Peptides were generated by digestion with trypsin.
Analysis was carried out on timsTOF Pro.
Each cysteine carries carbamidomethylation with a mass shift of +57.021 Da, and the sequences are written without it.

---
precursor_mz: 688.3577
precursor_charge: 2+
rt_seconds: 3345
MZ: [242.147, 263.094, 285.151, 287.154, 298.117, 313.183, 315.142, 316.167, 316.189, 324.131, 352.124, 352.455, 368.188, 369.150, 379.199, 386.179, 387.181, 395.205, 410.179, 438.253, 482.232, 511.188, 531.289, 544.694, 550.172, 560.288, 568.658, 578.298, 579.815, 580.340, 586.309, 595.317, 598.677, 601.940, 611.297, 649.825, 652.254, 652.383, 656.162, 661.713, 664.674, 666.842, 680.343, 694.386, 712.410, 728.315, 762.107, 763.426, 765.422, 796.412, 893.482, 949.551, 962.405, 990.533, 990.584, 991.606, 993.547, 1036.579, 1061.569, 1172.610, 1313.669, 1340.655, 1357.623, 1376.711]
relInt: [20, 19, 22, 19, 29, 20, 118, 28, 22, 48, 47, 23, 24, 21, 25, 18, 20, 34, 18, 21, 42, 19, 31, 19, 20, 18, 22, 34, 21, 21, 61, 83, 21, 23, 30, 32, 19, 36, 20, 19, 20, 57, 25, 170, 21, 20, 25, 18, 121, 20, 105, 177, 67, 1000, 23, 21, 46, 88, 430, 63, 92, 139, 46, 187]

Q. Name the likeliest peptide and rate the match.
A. WQAPQAVISGYR (near certain)

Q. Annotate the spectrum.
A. 990.533 -> y9, 1061.569 -> y10, 694.386 -> y6, 765.422 -> y7, 315.142 -> b2, 893.482 -> y8, 595.317 -> y5, 1172.610 -> y11-NH3, 586.309 -> y11-H2O 2+, 482.232 -> y4, 395.205 -> y3, 578.298 -> y5-NH3, 531.289 -> y10 2+, 611.297 -> b5, 298.117 -> b2-NH3, 369.150 -> b3-NH3, 386.179 -> b3

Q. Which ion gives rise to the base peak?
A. The signal at m/z 990.533 is annotated y9: the last 9 residues (PQAVISGYR), charge 1+.